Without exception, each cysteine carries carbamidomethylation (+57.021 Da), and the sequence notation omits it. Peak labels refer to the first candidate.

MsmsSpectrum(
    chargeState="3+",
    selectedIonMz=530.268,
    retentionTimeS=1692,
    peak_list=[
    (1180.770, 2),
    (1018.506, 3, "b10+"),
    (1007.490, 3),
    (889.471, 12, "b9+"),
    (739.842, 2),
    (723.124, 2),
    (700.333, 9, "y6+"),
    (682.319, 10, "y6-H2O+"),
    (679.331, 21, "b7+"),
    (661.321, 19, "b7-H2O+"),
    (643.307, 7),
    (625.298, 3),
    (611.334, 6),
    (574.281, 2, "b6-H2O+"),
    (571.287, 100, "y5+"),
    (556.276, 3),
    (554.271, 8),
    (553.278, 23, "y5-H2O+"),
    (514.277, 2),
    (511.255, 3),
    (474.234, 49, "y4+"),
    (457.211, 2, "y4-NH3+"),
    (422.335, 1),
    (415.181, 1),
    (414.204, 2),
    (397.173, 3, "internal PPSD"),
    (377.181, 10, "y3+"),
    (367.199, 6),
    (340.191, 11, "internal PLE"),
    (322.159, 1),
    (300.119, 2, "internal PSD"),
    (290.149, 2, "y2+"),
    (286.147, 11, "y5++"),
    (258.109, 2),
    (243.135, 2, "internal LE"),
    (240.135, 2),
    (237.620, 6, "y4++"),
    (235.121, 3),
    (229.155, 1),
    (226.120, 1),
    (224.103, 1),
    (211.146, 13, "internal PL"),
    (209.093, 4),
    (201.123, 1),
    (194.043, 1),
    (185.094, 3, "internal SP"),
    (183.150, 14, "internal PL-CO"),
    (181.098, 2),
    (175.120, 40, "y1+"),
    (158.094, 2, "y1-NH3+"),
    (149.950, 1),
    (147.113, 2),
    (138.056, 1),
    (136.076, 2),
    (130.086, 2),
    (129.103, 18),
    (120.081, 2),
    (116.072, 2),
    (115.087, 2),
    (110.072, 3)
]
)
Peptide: KTSSSTSPLEPPSDR
Probability: 99%
Chemical formula: C65H109N19O27 | Calculated monoisotopic mass: 1587.7740 Da | Intensity explained: 77% | Backbone bonds with an ion: 7 of 14 | Residues whose order the peaks leave open: K1-S7, P8-L9

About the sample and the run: The sample originates from Homo sapiens. enzyme=trypsin. These are HCD spectra.